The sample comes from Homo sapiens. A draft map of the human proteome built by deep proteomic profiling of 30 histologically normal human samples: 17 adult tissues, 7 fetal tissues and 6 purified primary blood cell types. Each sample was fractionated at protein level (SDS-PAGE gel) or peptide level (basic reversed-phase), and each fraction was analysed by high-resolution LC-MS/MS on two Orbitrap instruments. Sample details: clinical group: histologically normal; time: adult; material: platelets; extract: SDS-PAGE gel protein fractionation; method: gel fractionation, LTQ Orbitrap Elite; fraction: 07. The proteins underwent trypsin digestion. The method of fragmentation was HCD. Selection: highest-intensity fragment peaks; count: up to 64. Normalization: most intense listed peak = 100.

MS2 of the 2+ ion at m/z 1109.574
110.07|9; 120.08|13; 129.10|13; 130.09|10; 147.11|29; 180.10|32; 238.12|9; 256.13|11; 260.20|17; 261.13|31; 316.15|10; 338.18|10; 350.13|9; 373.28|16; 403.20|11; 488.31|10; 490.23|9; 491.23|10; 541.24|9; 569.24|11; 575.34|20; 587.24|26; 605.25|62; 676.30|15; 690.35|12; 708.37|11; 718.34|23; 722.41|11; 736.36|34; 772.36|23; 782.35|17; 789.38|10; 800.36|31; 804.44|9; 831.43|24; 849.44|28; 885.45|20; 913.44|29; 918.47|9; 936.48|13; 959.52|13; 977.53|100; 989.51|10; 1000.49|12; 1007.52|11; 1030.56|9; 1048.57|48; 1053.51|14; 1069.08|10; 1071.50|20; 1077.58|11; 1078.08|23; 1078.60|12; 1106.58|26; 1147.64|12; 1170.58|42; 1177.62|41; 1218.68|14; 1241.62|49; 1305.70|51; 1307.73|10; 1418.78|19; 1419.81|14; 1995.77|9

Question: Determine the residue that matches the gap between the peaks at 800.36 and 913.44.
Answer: Difference 113.08, in line with leucine or isoleucine (L/I) (residue mass 113.08).

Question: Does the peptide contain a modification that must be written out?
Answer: Yes; oxidation on M2.

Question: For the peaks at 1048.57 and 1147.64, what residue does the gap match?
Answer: Observed 99.07, residue mass 99.07, matched to valine (V).

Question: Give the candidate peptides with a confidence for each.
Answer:
1) LM[Oxidation]ISDSHISAVAPGTFSDLIK (almost certain)

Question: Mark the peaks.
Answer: {"110.07": "Imm-H", "120.08": "Imm-F", "129.10": "y1-H2O", "130.09": "y1-NH3", "147.11": "y1", "238.12": "int(PGT-H2O)", "256.13": "int(PGT)", "260.20": "y2", "261.13": "b2", "316.15": "int(ISD)", "338.18": "int(SHI)", "350.13": "int(FSD)", "373.28": "y3", "403.20": "int(PGTF)", "488.31": "y4", "490.23": "int(PGTFS)", "575.34": "y5", "605.25": "int(PGTFSD)", "722.41": "y6", "736.36": "b7-CH4SO", "772.36": "a7", "782.35": "b7-H2O", "800.36": "b7", "849.44": "b8-CH4SO", "885.45": "a8", "913.44": "b8", "936.48": "b9-CH4SO", "959.52": "y9-H2O", "977.53": "y9", "1007.52": "b10-CH4SO", "1030.56": "y10-H2O", "1048.57": "y10", "1053.51": "b10-H2O", "1106.58": "b11-CH4SO", "1147.64": "y11", "1170.58": "b11", "1177.62": "b12-CH4SO", "1241.62": "b12", "1305.70": "y13", "1418.78": "y14"}

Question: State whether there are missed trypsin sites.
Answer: The peptide contains none.

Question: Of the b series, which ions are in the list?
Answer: b2, b7, b8, b11 and b12.